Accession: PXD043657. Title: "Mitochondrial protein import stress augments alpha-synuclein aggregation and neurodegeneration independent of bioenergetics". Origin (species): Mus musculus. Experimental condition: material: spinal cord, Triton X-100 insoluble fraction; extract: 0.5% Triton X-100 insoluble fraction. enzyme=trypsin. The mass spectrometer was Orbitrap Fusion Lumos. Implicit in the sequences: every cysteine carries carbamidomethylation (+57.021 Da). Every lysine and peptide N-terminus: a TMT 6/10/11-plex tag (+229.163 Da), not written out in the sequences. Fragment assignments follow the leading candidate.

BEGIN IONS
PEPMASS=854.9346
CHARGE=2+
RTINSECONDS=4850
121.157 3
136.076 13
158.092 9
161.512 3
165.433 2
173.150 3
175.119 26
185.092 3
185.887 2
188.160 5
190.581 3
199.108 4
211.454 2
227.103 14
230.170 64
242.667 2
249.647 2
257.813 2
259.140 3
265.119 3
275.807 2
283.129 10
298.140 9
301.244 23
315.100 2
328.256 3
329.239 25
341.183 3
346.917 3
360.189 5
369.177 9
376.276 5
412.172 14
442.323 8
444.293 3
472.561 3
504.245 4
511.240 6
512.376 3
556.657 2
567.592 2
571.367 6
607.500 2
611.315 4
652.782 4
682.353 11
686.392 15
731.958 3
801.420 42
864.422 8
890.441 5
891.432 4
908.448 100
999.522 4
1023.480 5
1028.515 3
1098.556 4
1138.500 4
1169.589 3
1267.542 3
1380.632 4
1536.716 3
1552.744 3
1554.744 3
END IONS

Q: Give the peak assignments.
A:
y1 +R	175.119
y5	611.315
y6 +A	682.353
y8 +PE	908.448
y9 +D	1023.480
y10 +D	1138.500
y11 +E	1267.542
y12 +L	1380.632
b1 +V	329.239
b2 +L	442.323
b3 +E	571.367
b4 +D	686.392
b5 +D	801.420
b8 +PEA	1098.556
b9 +A	1169.589
y1-NH3	158.092
y2-NH3	259.140
y3-NH3	360.189
y8-H2O	890.441
a1	301.244
internal PE-CO	199.108
internal PE	227.103
internal YT	265.119
internal PEA	298.140
internal PEAA	369.177
immonium Y	136.076
cleaved tag	230.170

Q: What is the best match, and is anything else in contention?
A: VLEDDPEAAYTTR
Confidence: 99%

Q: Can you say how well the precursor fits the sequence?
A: Calc. m/z 854.9332, error +1.6 ppm.